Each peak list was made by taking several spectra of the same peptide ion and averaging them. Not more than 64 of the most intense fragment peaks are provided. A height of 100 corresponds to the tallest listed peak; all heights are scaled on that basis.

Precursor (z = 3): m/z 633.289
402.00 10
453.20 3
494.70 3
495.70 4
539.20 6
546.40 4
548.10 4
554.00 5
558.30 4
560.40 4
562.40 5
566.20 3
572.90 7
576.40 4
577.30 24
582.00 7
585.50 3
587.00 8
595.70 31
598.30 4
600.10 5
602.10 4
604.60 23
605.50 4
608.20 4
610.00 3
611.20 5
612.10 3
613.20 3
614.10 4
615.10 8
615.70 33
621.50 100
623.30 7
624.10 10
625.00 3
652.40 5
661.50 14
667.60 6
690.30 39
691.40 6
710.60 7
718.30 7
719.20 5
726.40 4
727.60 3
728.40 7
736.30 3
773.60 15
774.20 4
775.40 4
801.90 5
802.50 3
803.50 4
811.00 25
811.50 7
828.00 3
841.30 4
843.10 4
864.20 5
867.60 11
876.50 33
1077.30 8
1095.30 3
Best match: ENGC[Carbamidomethyl]FQQSGSLLNNAMK, 0.99
Chemical formula: C77H124N24O28S2
Theoretical neutral mass: 1896.8458 Da
Explained intensity: 38%
Backbone bonds with an ion: 9 of 16
Protein match: Alpha-1-macroglobulin (A1m, Q63041)
Location: 1091-1107
Order not fixed by the main ion series: E1-N2, G3-F5, S8-S10, N13-A15
Fragment matches:
y6: 690.30
b16^2+: 876.50
b11-18^2+: 595.70
b15^2+: 811.00
y5: 577.30
b11^2+: 604.60
b12^2+: 661.50
b16-18^2+: 867.60
y6 M+1: 691.40
b7: 864.20
y7: 803.50
b5: 608.20
b10: 1095.30
y15^2+: 828.00
b6: 736.30

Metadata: Taxon: Rattus norvegicus. Fragmentation by CID. Fragment masses are of low resolution, good to about 0.5 m/z.